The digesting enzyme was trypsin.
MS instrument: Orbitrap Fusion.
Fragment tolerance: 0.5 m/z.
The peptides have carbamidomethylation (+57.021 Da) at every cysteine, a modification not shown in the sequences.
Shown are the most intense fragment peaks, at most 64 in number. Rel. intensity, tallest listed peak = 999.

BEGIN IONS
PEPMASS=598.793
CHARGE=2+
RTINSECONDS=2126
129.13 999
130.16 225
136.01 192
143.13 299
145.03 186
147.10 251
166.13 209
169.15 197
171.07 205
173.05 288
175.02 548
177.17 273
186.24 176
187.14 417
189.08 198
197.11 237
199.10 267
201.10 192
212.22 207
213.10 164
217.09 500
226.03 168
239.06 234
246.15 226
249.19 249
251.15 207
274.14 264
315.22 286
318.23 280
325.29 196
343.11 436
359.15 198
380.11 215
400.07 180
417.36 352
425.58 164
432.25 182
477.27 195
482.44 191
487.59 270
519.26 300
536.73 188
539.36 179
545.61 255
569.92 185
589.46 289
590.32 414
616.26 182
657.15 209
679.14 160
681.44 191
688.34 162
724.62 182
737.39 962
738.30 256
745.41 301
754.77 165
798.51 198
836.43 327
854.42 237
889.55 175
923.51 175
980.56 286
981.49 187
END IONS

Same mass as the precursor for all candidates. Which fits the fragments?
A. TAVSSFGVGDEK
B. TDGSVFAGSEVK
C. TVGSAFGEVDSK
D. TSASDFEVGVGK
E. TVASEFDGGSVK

B: TDGSVFAGSEVK.

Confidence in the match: very high
Marked peaks: y1 = 147.10 | y5 = 519.26 | y6 = 590.32 | y7 = 737.39 | y8 = 836.43 | y9 = 923.51 | y10 = 980.56 | b2 = 217.09 | b3 = 274.14 | y1-H2O = 129.13 | b2-H2O = 199.10 | b4-H2O = 343.11 | a2 = 189.08 | a5 = 432.25 | y2 or a3 = 246.15 | y7 isotope = 738.30 | y10 isotope = 981.49